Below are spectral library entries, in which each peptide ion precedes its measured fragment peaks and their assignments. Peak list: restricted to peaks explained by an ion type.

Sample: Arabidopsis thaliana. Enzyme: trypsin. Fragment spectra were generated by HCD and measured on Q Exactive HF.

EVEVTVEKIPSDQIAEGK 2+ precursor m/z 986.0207
'147.113': 35 = y_1
'186.124': 60 = y_2-H2O
'201.124': 432 = a_2
'204.134': 285 = y_2
'211.108': 259 = b_2-H2O
'229.119': 426 = b_2
'240.135': 134 = int EK-H2O
'258.146': 90 = int EK
'300.121': 29 = int PSD
'315.166': 147 = y_3-H2O
'328.189': 32 = int VEV
'330.166': 139 = a_3
'333.178': 81 = y_3
'340.151': 159 = b_3-H2O
'358.161': 356 = b_3
'371.230': 29 = int EKI
'404.215': 271 = y_4
'429.237': 72 = a_4
'439.222': 54 = b_4-H2O
'457.231': 97 = b_4
'517.301': 88 = y_5
'540.267': 386 = b_5-H2O
'541.262': 222 = int PSDQI
'558.276': 124 = b_5
'612.300': 112 = int PSDQIA
'627.346': 26 = y_6-H2O
'628.336': 58 = y_6-NH3
'639.333': 126 = b_6-H2O
'645.357': 98 = y_6
'760.386': 33 = y_7
'847.415': 26 = y_8
'926.458': 102 = y_9-H2O
'944.470': 999 = y_9
'1009.552': 122 = b_9-H2O
'1027.573': 178 = b_9
'1057.555': 205 = y_10
'1185.647': 100 = y_11
'1296.684': 28 = y_12-H2O
'1314.694': 170 = y_12
'1413.749': 84 = y_13
'1514.808': 85 = y_14
Reliability: 99%

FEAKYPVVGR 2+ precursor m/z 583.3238
'84.045': 415 = imm E-H2O
'84.081': 415 = imm K-NH3
'102.056': 272 = imm E
'112.088': 54 = imm R-NH3
'120.081': 922 = imm F
'136.076': 351 = imm Y
'158.093': 105 = y_1-NH3
'169.134': 170 = int PV-CO
'175.119': 222 = y_1
'197.129': 164 = int PV
'200.140': 346 = int AK
'215.114': 48 = y_2-NH3
'232.141': 64 = y_2
'249.124': 413 = a_2
'277.119': 398 = b_2
'314.183': 70 = y_3-NH3
'320.161': 56 = b_5^2
'331.209': 54 = y_3
'348.157': 69 = b_3
'360.192': 51 = int YPV
'363.203': 53 = int AKY
'430.278': 60 = y_4
'510.307': 77 = y_5-NH3
'527.331': 999 = y_5
'639.314': 80 = b_5
'673.369': 58 = y_6-NH3
'690.394': 673 = y_6
'818.489': 185 = y_7
'889.527': 281 = y_8
Reliability: 99%

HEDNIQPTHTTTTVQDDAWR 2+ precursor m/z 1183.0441
'175.120': 752 = y_1
'249.099': 371 = b_2-H2O
'267.109': 251 = b_2
'432.236': 492 = y_3
'547.263': 301 = y_4
'581.270': 172 = a_5
'609.260': 307 = b_5
'737.322': 285 = b_6
'990.451': 146 = y_8
'1105.514': 185 = y_19-H2O^2
'1192.555': 185 = y_10
'1293.597': 264 = y_11
'1430.651': 244 = y_12
'1610.740': 170 = y_14-H2O
'1628.768': 999 = y_14
'1739.814': 205 = y_15-NH3
Reliability: 99%

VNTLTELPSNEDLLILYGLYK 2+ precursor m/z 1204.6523
'214.119': 497 = b_2
'297.156': 598 = b_3-H2O
'298.174': 116 = int LPS
'310.176': 282 = y_2
'311.172': 186 = int NTL-H2O
'315.167': 596 = b_3
'326.172': 247 = int LTE-H2O
'329.182': 114 = int NTL
'334.177': 261 = int LYG
'344.182': 331 = int LTE
'410.239': 192 = b_4-H2O
'412.219': 298 = int LPSN
'428.179': 352 = int PSNE
'445.227': 105 = int TLTE
'480.281': 403 = y_4
'511.290': 106 = b_5-H2O
'543.205': 494 = int PSNED
'640.334': 241 = b_6-H2O
'643.344': 376 = y_5
'656.288': 393 = int PSNEDL
'754.402': 112 = b_7-NH3
'756.430': 737 = y_6
'869.515': 400 = y_7
'982.602': 187 = y_8
'1210.707': 112 = y_10
'1637.877': 999 = y_14
'1750.961': 134 = y_15
Reliability: 99%